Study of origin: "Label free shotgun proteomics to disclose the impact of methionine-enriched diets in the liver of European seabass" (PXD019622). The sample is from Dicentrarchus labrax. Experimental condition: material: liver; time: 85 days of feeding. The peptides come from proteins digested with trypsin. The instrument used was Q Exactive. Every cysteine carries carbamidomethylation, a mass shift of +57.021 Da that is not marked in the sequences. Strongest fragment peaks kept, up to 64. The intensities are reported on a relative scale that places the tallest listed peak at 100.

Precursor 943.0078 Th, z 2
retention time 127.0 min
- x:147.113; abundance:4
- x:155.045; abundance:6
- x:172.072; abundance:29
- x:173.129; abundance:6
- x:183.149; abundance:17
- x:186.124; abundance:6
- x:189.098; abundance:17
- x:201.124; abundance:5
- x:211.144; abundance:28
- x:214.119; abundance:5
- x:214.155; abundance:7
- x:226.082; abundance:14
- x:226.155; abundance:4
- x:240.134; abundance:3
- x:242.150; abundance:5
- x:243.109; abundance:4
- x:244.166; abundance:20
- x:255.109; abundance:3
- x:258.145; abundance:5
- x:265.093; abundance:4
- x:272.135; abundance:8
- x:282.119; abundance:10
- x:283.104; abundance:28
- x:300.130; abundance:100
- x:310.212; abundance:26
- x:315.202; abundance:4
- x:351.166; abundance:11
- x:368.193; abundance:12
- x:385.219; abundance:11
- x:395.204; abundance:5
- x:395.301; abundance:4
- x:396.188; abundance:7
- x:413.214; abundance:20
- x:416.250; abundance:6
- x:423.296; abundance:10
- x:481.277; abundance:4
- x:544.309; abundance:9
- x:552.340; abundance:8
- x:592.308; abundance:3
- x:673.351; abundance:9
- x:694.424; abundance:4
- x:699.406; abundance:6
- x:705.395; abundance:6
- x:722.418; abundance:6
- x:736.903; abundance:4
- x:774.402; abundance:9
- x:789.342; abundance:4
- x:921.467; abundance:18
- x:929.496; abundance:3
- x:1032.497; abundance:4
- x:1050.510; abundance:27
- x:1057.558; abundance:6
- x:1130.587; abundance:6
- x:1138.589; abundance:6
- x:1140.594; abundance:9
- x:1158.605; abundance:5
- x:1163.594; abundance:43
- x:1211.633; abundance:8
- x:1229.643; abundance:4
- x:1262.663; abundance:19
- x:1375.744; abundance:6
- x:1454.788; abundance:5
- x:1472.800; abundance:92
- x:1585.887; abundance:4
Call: GNQLPLVIEFTEQTAPK
Confidence: very strong
Modified residues: none
Elemental formula: C85H137N21O27
Error: +0.9 ppm
Bonds covered: 15 of 16
Measured neutral mass: 1884.001 Da
Order taken from the database: G1-N2
Peak identities:
- y(1), 147.113
- b(2)-NH3, 155.045
- b(2), 172.072
- internal LP-CO, 183.149
- internal LP, 211.144
- internal QL-CO, 214.155
- y(2)-H2O, 226.155
- internal QL, 242.150
- internal NQ, 243.109
- y(2), 244.166
- a(3), 272.135
- b(3)-H2O, 282.119
- b(3)-NH3, 283.104
- b(3), 300.130
- internal PLV, 310.212
- y(3), 315.202
- a(4), 385.219
- b(4)-H2O, 395.204
- b(4)-NH3, 396.188
- b(4), 413.214
- y(4), 416.250
- internal LPLV, 423.296
- y(5), 544.309
- internal PLVIE, 552.340
- y(6), 673.351
- a(7), 694.424
- internal PLVIEF, 699.406
- b(7)-NH3, 705.395
- b(7), 722.418
- y(13)^2+, 736.903
- y(7), 774.402
- y(8), 921.467
- y(9)-H2O, 1032.497
- y(9), 1050.510
- y(10), 1163.594
- y(11), 1262.663
- y(12), 1375.744
- y(13)-H2O, 1454.788
- y(13), 1472.800
- y(14), 1585.887